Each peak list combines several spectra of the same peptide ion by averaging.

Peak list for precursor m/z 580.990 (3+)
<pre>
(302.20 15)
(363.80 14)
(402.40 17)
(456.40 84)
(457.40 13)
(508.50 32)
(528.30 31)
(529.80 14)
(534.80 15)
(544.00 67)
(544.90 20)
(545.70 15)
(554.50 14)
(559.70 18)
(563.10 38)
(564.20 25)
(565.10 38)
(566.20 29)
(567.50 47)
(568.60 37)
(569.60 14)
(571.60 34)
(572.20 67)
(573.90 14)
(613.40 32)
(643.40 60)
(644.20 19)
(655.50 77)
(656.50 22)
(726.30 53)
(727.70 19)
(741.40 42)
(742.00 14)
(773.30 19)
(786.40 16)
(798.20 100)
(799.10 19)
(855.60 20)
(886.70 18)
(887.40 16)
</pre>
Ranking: {"KLEEIC(cam)LEAAQPVLK": "very strong"}
Modifications: carbamidomethylation on C6 | Elemental formula: C77H133N19O24S | Bonds covered: 8 of 14 | Protein match: Dynein light chain Tctex-type (dlc1, Q9UTS6) | Residues: 9-23 | Species: Schizosaccharomyces pombe
Peak assignments: 363.80 -> y7++, 456.40 -> y4, 457.40 -> y4 M+1, 508.50 -> b8++, 534.80 -> b9-H2O++, 544.00 -> b9++, 565.10 -> y10++, 613.40 -> b5, 643.40 -> b11++, 655.50 -> y6, 656.50 -> y6 M+1, 741.40 -> b13++, 773.30 -> b6, 798.20 -> b14++, 855.60 -> y8

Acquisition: The specimen is from Schizosaccharomyces pombe. Peptide fragmentation: CID. The fragment scans are low resolution (about ±0.5 m/z).